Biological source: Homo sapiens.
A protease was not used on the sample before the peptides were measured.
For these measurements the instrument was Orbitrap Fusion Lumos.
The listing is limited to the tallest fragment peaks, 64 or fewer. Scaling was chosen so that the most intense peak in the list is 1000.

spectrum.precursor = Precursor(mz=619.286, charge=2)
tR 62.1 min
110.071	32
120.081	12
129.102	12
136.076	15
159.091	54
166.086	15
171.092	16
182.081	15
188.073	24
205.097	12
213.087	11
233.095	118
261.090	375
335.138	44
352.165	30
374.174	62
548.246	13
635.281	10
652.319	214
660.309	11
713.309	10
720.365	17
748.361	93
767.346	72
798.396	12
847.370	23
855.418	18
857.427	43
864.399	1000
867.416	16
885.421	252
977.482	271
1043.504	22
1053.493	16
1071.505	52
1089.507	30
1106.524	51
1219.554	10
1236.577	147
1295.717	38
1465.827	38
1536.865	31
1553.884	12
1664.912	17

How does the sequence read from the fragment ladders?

The uncharged mass of the precursor at m/z 619.286 (2+) is 1236.557 Da.

With water plus a proton (19.018) as the starting point, the y ladder from the C-terminus reads:
y1 205.097: +186.079 = W
y 652.319: +447.222 = residues not identified by this step
y 767.346: +115.027 = D
y 864.399: +97.053 = P
y 977.482: +113.083 = L/I
y 1106.524: +129.042 = E
The gap from the last y ion to the whole peptide (MH+) is 131.04, which corresponds to M

b series (read from the N-terminus; start 1.007, a proton):
b2 261.090: +260.083 = a gap that fits E + M (order open)
b3 374.174: +113.084 = L/I

So far the sequence reads MELPD{447.222}W, with masses in place of the unread parts. Any L could be I.

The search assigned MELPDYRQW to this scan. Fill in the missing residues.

YRQ weighs 447.223, for the gap of 447.222.
The whole peptide comes to 1236.560 Da, against 1236.557 measured.

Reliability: near certain
Peaks accounted for: 136.076 [imm Y] | 159.091 [imm W] | 205.097 [y1] | 213.087 [internal PD] | 233.095 [a2] | 261.090 [b2] | 374.174 [b3] | 652.319 [y4] | 660.309 [internal PDYRQ] | 767.346 [y5] | 847.370 [y6-NH3] | 864.399 [y6] | 977.482 [y7] | 1089.507 [y8-NH3] | 1106.524 [y8]